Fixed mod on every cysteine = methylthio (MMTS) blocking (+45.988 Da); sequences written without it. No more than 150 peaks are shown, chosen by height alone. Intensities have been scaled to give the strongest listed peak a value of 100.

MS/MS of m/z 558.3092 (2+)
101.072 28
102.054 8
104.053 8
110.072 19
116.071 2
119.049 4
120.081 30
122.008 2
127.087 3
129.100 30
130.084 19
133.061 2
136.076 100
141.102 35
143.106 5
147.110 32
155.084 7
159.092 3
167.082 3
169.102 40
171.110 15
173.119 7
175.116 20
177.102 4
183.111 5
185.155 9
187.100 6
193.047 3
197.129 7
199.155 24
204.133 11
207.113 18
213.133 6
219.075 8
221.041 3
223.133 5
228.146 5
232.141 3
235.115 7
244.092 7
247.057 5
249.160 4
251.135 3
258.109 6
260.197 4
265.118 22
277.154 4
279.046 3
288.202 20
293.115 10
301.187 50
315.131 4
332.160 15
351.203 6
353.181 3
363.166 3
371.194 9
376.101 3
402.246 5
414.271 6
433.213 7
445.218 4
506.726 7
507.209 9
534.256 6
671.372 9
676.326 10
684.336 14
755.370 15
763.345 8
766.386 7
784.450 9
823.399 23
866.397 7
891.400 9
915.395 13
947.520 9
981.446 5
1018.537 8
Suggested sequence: PAYLEQLPGK
Confidence: almost certain
Mods: none
Molecular formula: C52H82N12O15
Monoisotopic mass: 1114.6023 Da
Mass error: +1.4 ppm
Share of listed intensity explained: 40%
Protein's organism: Gallus gallus
Observed mass: 1114.604 Da
Stretches of unproven order: P1-A2, E5-Q6
Explained peaks: 101.072 (Q immonium), 102.054 (E immonium), 130.084 (y1-NH3), 136.076 (Y immonium), 141.102 (a2), 147.110 (y1), 204.133 (y2), 301.187 (y3), 332.160 (b3), 353.181 (LEQ-H2O internal), 371.194 (LEQ internal), 414.271 (y4), 534.256 (YLEQ internal), 671.372 (y6), 684.336 (b6-H2O), 784.450 (y7), 947.520 (y8)

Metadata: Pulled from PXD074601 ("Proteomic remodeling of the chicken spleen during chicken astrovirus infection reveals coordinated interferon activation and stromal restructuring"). Biological source: Gallus gallus. Digestion of the proteins employed trypsin. Which instrument? Q Exactive.